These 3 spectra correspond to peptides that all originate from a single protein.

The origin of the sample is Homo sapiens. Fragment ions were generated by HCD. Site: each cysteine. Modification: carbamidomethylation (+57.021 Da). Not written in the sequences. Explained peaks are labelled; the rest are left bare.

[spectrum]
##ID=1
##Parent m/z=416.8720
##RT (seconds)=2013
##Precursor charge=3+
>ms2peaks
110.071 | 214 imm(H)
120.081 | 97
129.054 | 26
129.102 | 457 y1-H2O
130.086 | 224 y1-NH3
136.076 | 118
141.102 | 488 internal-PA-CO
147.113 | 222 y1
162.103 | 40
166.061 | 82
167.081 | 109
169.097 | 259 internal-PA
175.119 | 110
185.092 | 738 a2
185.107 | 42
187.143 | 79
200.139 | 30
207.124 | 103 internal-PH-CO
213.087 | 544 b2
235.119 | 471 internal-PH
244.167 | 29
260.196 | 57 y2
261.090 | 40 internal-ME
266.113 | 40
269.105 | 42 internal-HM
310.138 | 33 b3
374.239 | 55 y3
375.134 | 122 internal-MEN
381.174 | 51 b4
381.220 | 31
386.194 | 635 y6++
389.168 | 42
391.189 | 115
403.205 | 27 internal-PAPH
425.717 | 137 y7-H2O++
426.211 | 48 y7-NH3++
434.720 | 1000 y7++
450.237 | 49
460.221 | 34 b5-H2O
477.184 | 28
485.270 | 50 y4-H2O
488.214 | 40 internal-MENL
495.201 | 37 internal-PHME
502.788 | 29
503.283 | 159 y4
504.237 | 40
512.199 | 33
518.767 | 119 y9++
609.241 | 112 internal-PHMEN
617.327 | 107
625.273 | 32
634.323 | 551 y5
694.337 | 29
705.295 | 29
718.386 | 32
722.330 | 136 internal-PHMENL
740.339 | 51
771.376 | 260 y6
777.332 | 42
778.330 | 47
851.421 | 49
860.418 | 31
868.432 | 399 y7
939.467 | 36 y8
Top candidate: PDPAPHMENLK
ID confidence: 99%
Close rivals: n/a

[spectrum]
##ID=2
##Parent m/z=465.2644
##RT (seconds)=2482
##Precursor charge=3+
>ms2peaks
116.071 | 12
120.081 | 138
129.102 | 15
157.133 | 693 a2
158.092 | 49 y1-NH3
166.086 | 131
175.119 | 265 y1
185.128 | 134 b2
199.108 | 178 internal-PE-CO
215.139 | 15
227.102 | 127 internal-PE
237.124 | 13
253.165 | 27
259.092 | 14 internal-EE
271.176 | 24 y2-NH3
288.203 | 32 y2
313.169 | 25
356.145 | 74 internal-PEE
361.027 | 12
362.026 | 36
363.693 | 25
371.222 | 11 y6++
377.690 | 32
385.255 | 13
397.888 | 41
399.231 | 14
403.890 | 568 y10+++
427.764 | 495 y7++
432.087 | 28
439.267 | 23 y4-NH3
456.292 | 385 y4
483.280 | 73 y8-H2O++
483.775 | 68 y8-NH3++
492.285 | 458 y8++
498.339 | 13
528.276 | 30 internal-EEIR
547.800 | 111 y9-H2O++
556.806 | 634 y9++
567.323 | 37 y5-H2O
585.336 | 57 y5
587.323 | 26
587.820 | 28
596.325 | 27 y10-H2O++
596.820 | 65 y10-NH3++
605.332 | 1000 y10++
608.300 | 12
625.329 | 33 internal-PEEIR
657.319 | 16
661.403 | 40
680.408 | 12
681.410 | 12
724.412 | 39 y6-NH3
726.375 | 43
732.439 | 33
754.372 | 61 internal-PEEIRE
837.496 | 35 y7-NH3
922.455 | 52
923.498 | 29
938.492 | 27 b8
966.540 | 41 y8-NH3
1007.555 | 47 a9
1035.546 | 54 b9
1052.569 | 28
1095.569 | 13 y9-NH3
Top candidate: ALPEEIREPALR
ID confidence: 99%
Close rivals: n/a

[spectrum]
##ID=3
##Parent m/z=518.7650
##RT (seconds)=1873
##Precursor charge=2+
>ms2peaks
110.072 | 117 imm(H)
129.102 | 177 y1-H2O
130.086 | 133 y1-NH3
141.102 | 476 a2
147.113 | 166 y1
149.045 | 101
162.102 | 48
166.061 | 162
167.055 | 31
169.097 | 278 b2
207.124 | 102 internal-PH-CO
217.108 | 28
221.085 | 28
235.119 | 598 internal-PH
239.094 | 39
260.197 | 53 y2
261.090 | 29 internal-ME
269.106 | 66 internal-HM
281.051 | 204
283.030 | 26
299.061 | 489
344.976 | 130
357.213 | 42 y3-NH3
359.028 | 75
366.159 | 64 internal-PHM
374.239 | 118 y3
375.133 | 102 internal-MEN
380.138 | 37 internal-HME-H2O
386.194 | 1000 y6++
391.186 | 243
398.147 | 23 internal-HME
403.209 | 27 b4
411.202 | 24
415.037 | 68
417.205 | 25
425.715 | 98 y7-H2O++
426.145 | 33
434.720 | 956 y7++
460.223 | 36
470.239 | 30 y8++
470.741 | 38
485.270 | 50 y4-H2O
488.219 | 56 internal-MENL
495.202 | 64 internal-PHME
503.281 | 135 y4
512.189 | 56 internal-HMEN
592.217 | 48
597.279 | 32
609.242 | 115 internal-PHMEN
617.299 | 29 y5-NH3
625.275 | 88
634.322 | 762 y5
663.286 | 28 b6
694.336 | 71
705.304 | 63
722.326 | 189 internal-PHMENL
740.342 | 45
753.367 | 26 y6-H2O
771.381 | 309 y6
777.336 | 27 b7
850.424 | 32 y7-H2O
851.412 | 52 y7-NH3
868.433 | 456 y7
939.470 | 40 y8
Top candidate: PAPHMENLK
ID confidence: 99%
Close rivals: n/a

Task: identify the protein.
Kinetochore-associated protein NSL1 homolog (NSL1, Q96IY1).

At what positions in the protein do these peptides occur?
ALPEEIREPALR (63-74), PDPAPHMENLK (164-174), PAPHMENLK (166-174).

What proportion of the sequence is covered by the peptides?
8% of the protein: 23 of 281 residues.